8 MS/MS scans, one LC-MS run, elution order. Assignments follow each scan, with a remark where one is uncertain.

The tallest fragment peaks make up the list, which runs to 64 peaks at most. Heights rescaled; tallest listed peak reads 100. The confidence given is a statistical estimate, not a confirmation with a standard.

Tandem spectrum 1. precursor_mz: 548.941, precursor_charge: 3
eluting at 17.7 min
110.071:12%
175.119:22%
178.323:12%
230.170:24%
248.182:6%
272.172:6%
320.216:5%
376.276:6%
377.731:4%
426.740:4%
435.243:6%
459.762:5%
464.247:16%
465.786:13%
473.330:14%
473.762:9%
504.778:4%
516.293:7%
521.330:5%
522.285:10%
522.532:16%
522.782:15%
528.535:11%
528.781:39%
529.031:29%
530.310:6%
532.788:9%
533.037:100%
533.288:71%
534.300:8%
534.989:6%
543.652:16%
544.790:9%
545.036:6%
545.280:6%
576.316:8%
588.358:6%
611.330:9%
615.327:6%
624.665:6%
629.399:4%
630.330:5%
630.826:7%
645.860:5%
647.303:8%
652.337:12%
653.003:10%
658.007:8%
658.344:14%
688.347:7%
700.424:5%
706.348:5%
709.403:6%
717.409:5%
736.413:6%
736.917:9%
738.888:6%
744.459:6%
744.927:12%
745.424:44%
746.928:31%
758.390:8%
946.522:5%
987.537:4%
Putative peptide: (tmt)-RPQGGSDAPSGAC(cam)R
Chance of being right: 60%
Fragment assignments:
110.071:12% [?]
175.119:22% [y1]
178.323:12% [?]
230.170:24% [tag ion]
248.182:6% [?]
272.172:6% [?]
320.216:5% [?]
376.276:6% [?]
377.731:4% [?]
426.740:4% [?]
435.243:6% [?]
459.762:5% [?]
464.247:16% [b7++]
465.786:13% [?]
473.330:14% [?]
473.762:9% [?]
504.778:4% [?]
516.293:7% [?]
521.330:5% [?]
522.285:10% [?]
522.532:16% [?]
522.782:15% [?]
528.535:11% [?]
528.781:39% [?]
529.031:29% [?]
530.310:6% [?]
532.788:9% [?]
533.037:100% [?]
533.288:71% [?]
534.300:8% [?]
534.989:6% [?]
543.652:16% [?]
544.790:9% [?]
545.036:6% [?]
545.280:6% [?]
576.316:8% [?]
588.358:6% [?]
611.330:9% [?]
615.327:6% [?]
624.665:6% [?]
629.399:4% [?]
630.330:5% [?]
630.826:7% [?]
645.860:5% [?]
647.303:8% [y6]
652.337:12% [?]
653.003:10% [?]
658.007:8% [?]
658.344:14% [?]
688.347:7% [?]
700.424:5% [?]
706.348:5% [?]
709.403:6% [?]
717.409:5% [?]
736.413:6% [?]
736.917:9% [?]
738.888:6% [?]
744.459:6% [?]
744.927:12% [?]
745.424:44% [?]
746.928:31% [?]
758.390:8% [?]
946.522:5% [?]
987.537:4% [?]

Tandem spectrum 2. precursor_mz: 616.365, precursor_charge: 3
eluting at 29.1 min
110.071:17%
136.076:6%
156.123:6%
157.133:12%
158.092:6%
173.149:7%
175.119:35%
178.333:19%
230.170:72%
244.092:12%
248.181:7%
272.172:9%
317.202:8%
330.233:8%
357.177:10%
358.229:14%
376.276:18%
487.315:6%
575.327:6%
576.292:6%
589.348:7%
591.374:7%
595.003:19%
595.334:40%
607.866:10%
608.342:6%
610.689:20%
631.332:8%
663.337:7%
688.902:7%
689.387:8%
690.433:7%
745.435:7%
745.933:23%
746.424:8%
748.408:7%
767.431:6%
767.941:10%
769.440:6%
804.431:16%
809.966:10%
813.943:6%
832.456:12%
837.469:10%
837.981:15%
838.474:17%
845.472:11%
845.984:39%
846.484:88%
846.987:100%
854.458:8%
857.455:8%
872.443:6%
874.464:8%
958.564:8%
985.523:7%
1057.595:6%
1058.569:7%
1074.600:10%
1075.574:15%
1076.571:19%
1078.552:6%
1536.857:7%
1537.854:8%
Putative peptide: (tmt)-QLQEEQEK(tmt)K(tmt)
Chance of being right: 60%
Fragment assignments:
110.071:17% [?]
136.076:6% [?]
156.123:6% [?]
157.133:12% [?]
158.092:6% [?]
173.149:7% [?]
175.119:35% [?]
178.333:19% [?]
230.170:72% [tag ion]
244.092:12% [?]
248.181:7% [?]
272.172:9% [?]
317.202:8% [?]
330.233:8% [a1]
357.177:10% [?]
358.229:14% [b1]
376.276:18% [y1]
487.315:6% [?]
575.327:6% [?]
576.292:6% [?]
589.348:7% [?]
591.374:7% [?]
595.003:19% [?]
595.334:40% [?]
607.866:10% [?]
608.342:6% [?]
610.689:20% [precursor-NH3+++]
631.332:8% [?]
663.337:7% [?]
688.902:7% [y7++]
689.387:8% [?]
690.433:7% [?]
745.435:7% [y8++]
745.933:23% [?]
746.424:8% [?]
748.408:7% [?]
767.431:6% [?]
767.941:10% [?]
769.440:6% [?]
804.431:16% [?]
809.966:10% [?]
813.943:6% [?]
832.456:12% [?]
837.469:10% [?]
837.981:15% [?]
838.474:17% [?]
845.472:11% [?]
845.984:39% [?]
846.484:88% [?]
846.987:100% [?]
854.458:8% [?]
857.455:8% [b5]
872.443:6% [?]
874.464:8% [?]
958.564:8% [?]
985.523:7% [b6]
1057.595:6% [?]
1058.569:7% [?]
1074.600:10% [?]
1075.574:15% [?]
1076.571:19% [?]
1078.552:6% [?]
1536.857:7% [?]
1537.854:8% [?]

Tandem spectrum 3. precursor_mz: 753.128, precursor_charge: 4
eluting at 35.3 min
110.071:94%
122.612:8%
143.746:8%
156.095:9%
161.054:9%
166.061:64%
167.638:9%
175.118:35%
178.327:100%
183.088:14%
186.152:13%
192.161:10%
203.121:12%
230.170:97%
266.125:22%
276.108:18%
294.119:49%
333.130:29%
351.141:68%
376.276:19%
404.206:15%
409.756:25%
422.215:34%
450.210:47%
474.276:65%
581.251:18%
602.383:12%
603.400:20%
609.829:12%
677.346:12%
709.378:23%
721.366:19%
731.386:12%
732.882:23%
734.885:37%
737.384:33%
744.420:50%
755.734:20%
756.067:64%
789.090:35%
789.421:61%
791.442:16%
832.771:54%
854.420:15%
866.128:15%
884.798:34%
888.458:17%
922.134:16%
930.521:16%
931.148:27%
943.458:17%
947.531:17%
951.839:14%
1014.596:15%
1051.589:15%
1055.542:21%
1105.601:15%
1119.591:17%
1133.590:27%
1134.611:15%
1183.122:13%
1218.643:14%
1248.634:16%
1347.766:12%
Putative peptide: not identified

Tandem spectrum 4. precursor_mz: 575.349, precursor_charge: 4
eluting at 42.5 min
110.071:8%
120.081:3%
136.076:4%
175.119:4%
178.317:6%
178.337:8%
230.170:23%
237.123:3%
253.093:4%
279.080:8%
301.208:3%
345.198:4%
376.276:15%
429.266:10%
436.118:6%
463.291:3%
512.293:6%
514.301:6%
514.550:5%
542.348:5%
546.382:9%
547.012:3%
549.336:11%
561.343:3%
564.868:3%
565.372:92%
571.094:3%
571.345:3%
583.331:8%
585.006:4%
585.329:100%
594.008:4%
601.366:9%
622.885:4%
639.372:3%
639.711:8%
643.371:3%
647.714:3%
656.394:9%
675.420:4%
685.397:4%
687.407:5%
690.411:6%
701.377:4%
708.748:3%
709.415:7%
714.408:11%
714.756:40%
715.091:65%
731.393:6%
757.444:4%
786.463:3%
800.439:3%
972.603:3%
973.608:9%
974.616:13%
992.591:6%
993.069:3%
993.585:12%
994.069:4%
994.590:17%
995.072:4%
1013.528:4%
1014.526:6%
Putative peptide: (tmt)-AQINIREDPK(tmt)EGIK(tmt)
Chance of being right: 99%
Fragment assignments:
110.071:8% [?]
120.081:3% [?]
136.076:4% [?]
175.119:4% [?]
178.317:6% [?]
178.337:8% [?]
230.170:23% [tag ion]
237.123:3% [?]
253.093:4% [?]
279.080:8% [?]
301.208:3% [b1]
345.198:4% [?]
376.276:15% [y1]
429.266:10% [b2]
436.118:6% [?]
463.291:3% [b6++]
512.293:6% [?]
514.301:6% [?]
514.550:5% [?]
542.348:5% [b3]
546.382:9% [y3]
547.012:3% [?]
549.336:11% [?]
561.343:3% [?]
564.868:3% [?]
565.372:92% [y6++]
571.094:3% [precursor-NH3++++]
571.345:3% [precursor-NH3++++ M+1]
583.331:8% [?]
585.006:4% [b11+++]
585.329:100% [b8++]
594.008:4% [?]
601.366:9% [?]
622.885:4% [y7++]
639.372:3% [b4-NH3]
639.711:8% [?]
643.371:3% [?]
647.714:3% [?]
656.394:9% [b4]
675.420:4% [y4]
685.397:4% [?]
687.407:5% [y8++]
690.411:6% [?]
701.377:4% [?]
708.748:3% [?]
709.415:7% [?]
714.408:11% [?]
714.756:40% [?]
715.091:65% [?]
731.393:6% [?]
757.444:4% [?]
786.463:3% [?]
800.439:3% [?]
972.603:3% [?]
973.608:9% [?]
974.616:13% [?]
992.591:6% [?]
993.069:3% [?]
993.585:12% [?]
994.069:4% [?]
994.590:17% [?]
995.072:4% [?]
1013.528:4% [?]
1014.526:6% [?]

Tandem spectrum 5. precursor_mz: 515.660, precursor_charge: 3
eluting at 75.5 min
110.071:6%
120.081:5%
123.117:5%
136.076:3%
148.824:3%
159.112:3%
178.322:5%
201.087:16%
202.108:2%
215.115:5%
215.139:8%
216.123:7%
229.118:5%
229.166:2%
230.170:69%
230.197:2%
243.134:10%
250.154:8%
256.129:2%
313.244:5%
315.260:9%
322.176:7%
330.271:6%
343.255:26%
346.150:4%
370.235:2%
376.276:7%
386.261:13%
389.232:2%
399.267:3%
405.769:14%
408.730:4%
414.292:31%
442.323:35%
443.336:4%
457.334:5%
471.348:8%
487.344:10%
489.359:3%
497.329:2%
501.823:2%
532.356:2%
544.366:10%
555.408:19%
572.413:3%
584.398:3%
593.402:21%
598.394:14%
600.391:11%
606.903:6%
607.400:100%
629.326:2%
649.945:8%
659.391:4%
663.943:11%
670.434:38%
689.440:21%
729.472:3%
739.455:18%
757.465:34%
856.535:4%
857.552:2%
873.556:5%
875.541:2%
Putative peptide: (tmt)-LVLDSVK(tmt)LEA
Chance of being right: 99%
Fragment assignments:
110.071:6% [?]
120.081:5% [?]
123.117:5% [?]
136.076:3% [?]
148.824:3% [?]
159.112:3% [?]
178.322:5% [?]
201.087:16% [y2-H2O]
202.108:2% [?]
215.115:5% [?]
215.139:8% [int LE-CO]
216.123:7% [?]
229.118:5% [int LD]
229.166:2% [?]
230.170:69% [tag ion]
230.197:2% [?]
243.134:10% [int LE]
250.154:8% [?]
256.129:2% [?]
313.244:5% [?]
315.260:9% [a1]
322.176:7% [?]
330.271:6% [?]
343.255:26% [b1]
346.150:4% [?]
370.235:2% [?]
376.276:7% [?]
386.261:13% [?]
389.232:2% [?]
399.267:3% [?]
405.769:14% [?]
408.730:4% [?]
414.292:31% [?]
442.323:35% [b2]
443.336:4% [?]
457.334:5% [int VK(tmt)]
471.348:8% [int K(tmt)L]
487.344:10% [?]
489.359:3% [?]
497.329:2% [?]
501.823:2% [?]
532.356:2% [?]
544.366:10% [int SVK(tmt)]
555.408:19% [b3]
572.413:3% [?]
584.398:3% [?]
593.402:21% [?]
598.394:14% [b7-H2O++]
600.391:11% [int K(tmt)LE]
606.903:6% [?]
607.400:100% [b7++]
629.326:2% [?]
649.945:8% [?]
659.391:4% [int DSVK(tmt)]
663.943:11% [b8++]
670.434:38% [b4]
689.440:21% [y4]
729.472:3% [a5]
739.455:18% [b5-H2O]
757.465:34% [b5]
856.535:4% [b6]
857.552:2% [?]
873.556:5% [?]
875.541:2% [y6]

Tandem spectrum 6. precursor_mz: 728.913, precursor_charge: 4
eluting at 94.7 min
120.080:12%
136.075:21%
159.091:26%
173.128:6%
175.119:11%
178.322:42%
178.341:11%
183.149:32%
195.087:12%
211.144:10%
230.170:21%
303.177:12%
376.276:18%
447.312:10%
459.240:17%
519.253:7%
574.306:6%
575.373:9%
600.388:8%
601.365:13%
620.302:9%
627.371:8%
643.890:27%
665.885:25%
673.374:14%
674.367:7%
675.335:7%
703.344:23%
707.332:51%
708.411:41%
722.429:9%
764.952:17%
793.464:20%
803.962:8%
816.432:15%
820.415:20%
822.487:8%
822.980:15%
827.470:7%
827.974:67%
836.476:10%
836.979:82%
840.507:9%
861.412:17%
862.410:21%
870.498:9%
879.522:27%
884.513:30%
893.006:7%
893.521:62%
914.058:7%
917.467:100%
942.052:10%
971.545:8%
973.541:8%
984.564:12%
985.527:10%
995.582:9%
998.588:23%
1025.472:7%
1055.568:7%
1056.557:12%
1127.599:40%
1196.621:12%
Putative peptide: (tmt)-ETNELLK(tmt)ELGSLPLPLSTSEQR
Chance of being right: 99%
Fragment assignments:
120.080:12% [?]
136.075:21% [?]
159.091:26% [?]
173.128:6% [?]
175.119:11% [y1]
178.322:42% [?]
178.341:11% [?]
183.149:32% [int LP-CO]
195.087:12% [?]
211.144:10% [int LP]
230.170:21% [tag ion]
303.177:12% [y2]
376.276:18% [?]
447.312:10% [?]
459.240:17% [y8++]
519.253:7% [y4]
574.306:6% [b3]
575.373:9% [?]
600.388:8% [int LK(tmt)E]
601.365:13% [?]
620.302:9% [y5]
627.371:8% [?]
643.890:27% [b7++]
665.885:25% [?]
673.374:14% [?]
674.367:7% [?]
675.335:7% [?]
703.344:23% [b4]
707.332:51% [y6]
708.411:41% [b8++]
722.429:9% [?]
764.952:17% [b9++]
793.464:20% [b10++]
803.962:8% [?]
816.432:15% [b5]
820.415:20% [y7]
822.487:8% [?]
822.980:15% [?]
827.470:7% [?]
827.974:67% [b11-H2O++]
836.476:10% [?]
836.979:82% [b11++]
840.507:9% [?]
861.412:17% [?]
862.410:21% [?]
870.498:9% [?]
879.522:27% [?]
884.513:30% [b12-H2O++]
893.006:7% [?]
893.521:62% [b12++]
914.058:7% [?]
917.467:100% [y8]
942.052:10% [b13++]
971.545:8% [precursor+++]
973.541:8% [?]
984.564:12% [?]
985.527:10% [?]
995.582:9% [?]
998.588:23% [b14++]
1025.472:7% [?]
1055.568:7% [?]
1056.557:12% [?]
1127.599:40% [y10]
1196.621:12% [?]

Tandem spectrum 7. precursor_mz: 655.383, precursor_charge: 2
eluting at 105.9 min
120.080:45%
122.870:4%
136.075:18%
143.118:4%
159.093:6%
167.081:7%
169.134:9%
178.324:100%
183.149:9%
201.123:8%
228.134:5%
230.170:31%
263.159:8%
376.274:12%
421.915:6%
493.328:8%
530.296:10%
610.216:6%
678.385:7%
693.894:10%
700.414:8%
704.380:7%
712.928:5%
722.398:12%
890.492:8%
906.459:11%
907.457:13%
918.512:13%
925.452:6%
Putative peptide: no confident match

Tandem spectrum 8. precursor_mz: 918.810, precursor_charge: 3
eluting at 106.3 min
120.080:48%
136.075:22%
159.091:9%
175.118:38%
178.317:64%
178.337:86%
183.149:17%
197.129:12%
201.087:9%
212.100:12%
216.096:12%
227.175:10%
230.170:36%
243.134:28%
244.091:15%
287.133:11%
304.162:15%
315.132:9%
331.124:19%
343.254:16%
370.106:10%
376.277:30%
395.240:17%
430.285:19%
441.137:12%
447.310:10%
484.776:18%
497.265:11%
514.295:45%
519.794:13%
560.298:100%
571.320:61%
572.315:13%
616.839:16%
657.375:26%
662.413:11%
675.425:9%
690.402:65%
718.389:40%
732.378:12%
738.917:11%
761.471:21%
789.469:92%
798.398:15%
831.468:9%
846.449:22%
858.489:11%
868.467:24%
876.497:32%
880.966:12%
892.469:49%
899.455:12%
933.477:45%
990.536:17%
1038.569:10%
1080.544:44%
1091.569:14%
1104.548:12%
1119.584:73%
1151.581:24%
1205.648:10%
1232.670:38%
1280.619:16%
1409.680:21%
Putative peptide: unknown

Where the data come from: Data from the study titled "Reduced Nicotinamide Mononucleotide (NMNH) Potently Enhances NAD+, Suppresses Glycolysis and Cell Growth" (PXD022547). The sample analysed here came from Homo sapiens. Sample conditions: material: cultured cells. The protein sample was treated with trypsin for digestion. The spectra come from Orbitrap Fusion Lumos, and fragmentation was by HCD.